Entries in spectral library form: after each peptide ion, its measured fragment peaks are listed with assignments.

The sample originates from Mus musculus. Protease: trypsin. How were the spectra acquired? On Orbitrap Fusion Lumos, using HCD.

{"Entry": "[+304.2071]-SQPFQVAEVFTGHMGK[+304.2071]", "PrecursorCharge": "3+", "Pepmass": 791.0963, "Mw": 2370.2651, "peakList": {"101.071": [0.06, "Imm-Q"],"110.071": [0.35, "Imm-H"],"120.081": [0.13, "Imm-F"],"167.093": [0.08, "internal-GH-CO"],"171.112": [0.05, "internal-VA"],"175.119": 0.05,"178.257": 0.16,"178.267": 0.09,"193.108": 0.05,"195.088": [0.10, "internal-GH"],"201.087": [0.08, "internal-AE"],"217.134": [0.10, "internal-PF-CO"],"230.170": 0.18,"245.128": [0.05, "internal-PF"],"269.107": [0.07, "internal-HM"],"296.135": [0.07, "internal-TGH"],"300.156": [0.13, "internal-VAE"],"305.215": [0.17, "cleaved tag"],"309.183": 0.26,"368.720": 0.19,"373.188": [0.25, "internal-QPF"],"382.717": 0.27,"388.288": 0.09,"388.724": [0.22, "y4²⁺"],"391.228": 0.07,"392.247": [0.22, "b1"],"399.716": 0.05,"417.233": [0.07, "y5²⁺"],"446.747": 0.44,"451.320": [0.23, "y1"],"467.759": [0.06, "y6²⁺"],"472.257": [0.06, "internal-PFQV"],"492.309": [0.08, "a2"],"496.281": 0.46,"502.295": [0.09, "b2-H2O"],"508.342": [0.88, "y2"],"520.305": [1.00, "b2"],"531.800": 0.20,"541.296": [0.07, "y7²⁺"],"590.828": [0.07, "y8²⁺"],"596.319": 0.08,"639.383": [0.77, "y3"],"736.432": [0.06, "a4"],"741.418": 0.19,"764.428": [0.37, "b4"],"776.444": [0.23, "y4"],"796.484": 0.08,"833.463": [0.35, "y5"],"853.462": 0.07,"892.486": [0.53, "b5"],"926.993": 0.08,"934.511": [0.26, "y6"],"991.555": [0.20, "b6"],"1061.566": 0.06,"1062.584": [0.19, "b7"],"1081.581": [0.21, "y7"],"1106.574": 0.08,"1180.650": [0.10, "y8"],"1191.633": [0.23, "b8"],"1290.702": [0.11, "b9"],"1291.706": [0.11, "b9+i"],"1309.694": [0.06, "y9"],"1326.718": 0.07,"1380.728": [0.10, "y10"]}}
Estimated confidence: near certain

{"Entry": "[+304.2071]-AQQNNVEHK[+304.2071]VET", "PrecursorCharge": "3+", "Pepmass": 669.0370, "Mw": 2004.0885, "peakList": {"110.071": [0.76, "Imm-H"],"178.053": 0.35,"178.261": 1.00,"210.025": 0.36,"220.926": 0.63,"230.171": 0.34,"240.098": 0.18,"252.659": 0.26,"263.946": 0.22,"265.960": 0.24,"285.688": 0.16,"295.917": 0.19,"296.924": 0.34,"305.215": [0.93, "cleaved tag"],"313.886": 0.24,"316.688": 0.17,"323.924": 0.46,"335.151": 0.28,"355.897": 0.19,"356.898": 0.23,"359.029": 0.20,"361.027": 0.25,"376.252": [0.98, "b1"],"388.288": 0.97,"399.744": 0.18,"407.969": 0.28,"408.220": 0.17,"414.933": 0.25,"415.936": 0.37,"422.219": 0.32,"430.731": 0.71,"441.956": 0.19,"457.953": 0.23,"459.272": [0.23, "y5²⁺"],"459.966": 0.19,"461.304": 0.16,"480.266": 0.38,"491.936": 0.24,"504.311": [1.00, "b2"],"543.982": 0.17,"547.640": 0.18,"553.311": 0.54,"570.369": 0.19,"586.337": 0.22,"613.316": [0.50, "b8²⁺"],"629.347": 0.20,"632.369": [0.65, "b3"],"699.413": [0.18, "internal-EHK[+304.2071]"],"746.412": [0.47, "b4"],"750.904": 0.16,"751.407": [0.23, "y10²⁺"],"758.379": 0.19,"780.480": [0.70, "y4"],"798.484": [0.25, "internal-VEHK[+304.2071]"],"800.942": 0.17,"860.456": [0.99, "b5"],"867.379": 0.22,"917.544": [0.52, "y5"],"924.474": 0.25,"924.986": 0.41,"959.525": [0.45, "b6"],"1046.581": [0.45, "y6"],"1071.537": [0.19, "b7-NH3"],"1088.569": [0.92, "b7"]}}
Estimated confidence: near certain

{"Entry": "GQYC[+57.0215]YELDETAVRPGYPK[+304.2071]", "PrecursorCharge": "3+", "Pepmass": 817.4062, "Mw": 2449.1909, "peakList": {"136.076": [0.58, "Imm-Y"],"141.066": 0.07,"152.034": 0.10,"169.061": [0.47, "b2-NH3"],"178.262": 0.51,"181.097": 0.35,"186.087": [1.00, "b2"],"230.170": 0.27,"293.114": [0.11, "internal-YE"],"296.106": [0.31, "internal-YC[+57.0215]-CO"],"304.130": 0.14,"305.216": [0.13, "cleaved tag"],"307.075": 0.07,"324.102": [0.42, "internal-YC[+57.0215]"],"332.124": [0.07, "b3-NH3"],"346.120": 0.06,"349.150": [0.27, "b3"],"388.289": 0.10,"435.134": [0.08, "internal-C[+57.0215]YE-H2O"],"451.321": [0.22, "y1"],"453.145": [0.15, "internal-C[+57.0215]YE"],"509.183": [0.06, "b4"],"511.308": [0.14, "y6²⁺"],"548.375": [0.36, "y2"],"566.228": [0.06, "internal-C[+57.0215]YEL"],"596.866": 0.10,"646.887": [0.21, "y9²⁺"],"673.889": 0.08,"711.408": [0.45, "y10²⁺"],"753.441": 0.07,"753.945": 0.62,"768.921": [0.41, "y11²⁺"],"776.953": 0.09,"785.448": 0.09,"785.945": 0.66,"825.464": [0.42, "y12²⁺"],"865.510": [0.24, "y5"],"880.982": [0.09, "y13-H2O²⁺"],"889.984": [0.42, "y13²⁺"],"890.487": [0.58, "y13²⁺+i"],"971.520": [0.26, "y14²⁺"],"972.018": 0.61,"1051.535": [0.13, "y15²⁺"],"1052.034": [0.28, "y15²⁺+i"],"1133.069": [0.06, "y16²⁺"],"1133.560": 0.14,"1264.687": 0.10,"1265.687": 0.14,"1350.768": 0.08,"1351.777": 0.12,"1352.764": 0.10,"1379.708": 0.06,"1380.719": 0.08,"1381.726": 0.09,"1413.770": 0.07,"1414.757": 0.07,"1415.765": 0.14,"1493.801": 0.13,"1622.857": 0.08,"1623.846": 0.10,"1784.908": 0.07,"1785.900": 0.10,"1786.901": 0.14,"1946.930": 0.06}}
Estimated confidence: near certain

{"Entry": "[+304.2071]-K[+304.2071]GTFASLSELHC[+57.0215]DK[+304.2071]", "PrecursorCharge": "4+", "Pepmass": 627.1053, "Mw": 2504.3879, "peakList": {"110.071": [0.84, "Imm-H"],"120.081": [0.36, "Imm-F"],"136.076": 0.22,"175.119": 0.19,"178.054": 0.17,"178.264": 0.25,"210.026": 0.31,"230.129": 0.15,"230.170": 0.40,"231.113": 0.26,"248.140": 0.13,"251.151": [0.13, "internal-LH"],"305.215": [0.25, "cleaved tag"],"323.225": 0.50,"371.221": 0.30,"388.288": 0.19,"418.300": 0.11,"432.222": [0.53, "y4²⁺"],"448.298": [0.09, "b3²⁺"],"451.320": [0.70, "y1"],"488.764": [0.13, "y5²⁺"],"508.342": 0.44,"521.831": [0.12, "b4²⁺"],"557.350": [0.22, "b5²⁺"],"566.347": [0.43, "y2"],"586.790": 0.09,"591.258": 0.10,"591.862": [0.10, "b6-H2O²⁺"],"594.865": 0.12,"595.794": 0.29,"600.866": [0.35, "b6²⁺"],"604.376": 0.13,"622.604": [0.11, "parent-H2O⁴⁺"],"623.377": 0.25,"648.408": [0.14, "b7-H2O²⁺"],"655.408": 0.13,"657.409": [0.25, "b7²⁺"],"658.896": 0.13,"691.919": [0.26, "b8-H2O²⁺"],"700.925": [0.34, "b8²⁺"],"708.164": 0.13,"726.378": [0.96, "y3"],"741.432": 0.13,"744.370": 0.16,"751.450": 0.21,"756.439": [0.35, "b9-H2O²⁺"],"764.946": 0.09,"765.445": [1.00, "b9²⁺"],"782.426": 0.17,"782.759": 0.35,"783.763": 0.72,"791.404": 0.12,"814.909": 0.38,"821.989": [0.40, "b10²⁺"],"860.461": 0.24,"861.475": 0.20,"861.998": 0.19,"862.993": 0.21,"863.426": 0.30,"871.450": 0.13,"871.954": 0.17,"1093.071": 0.11,"1095.077": 0.10,"1096.575": 0.24}}
Estimated confidence: near certain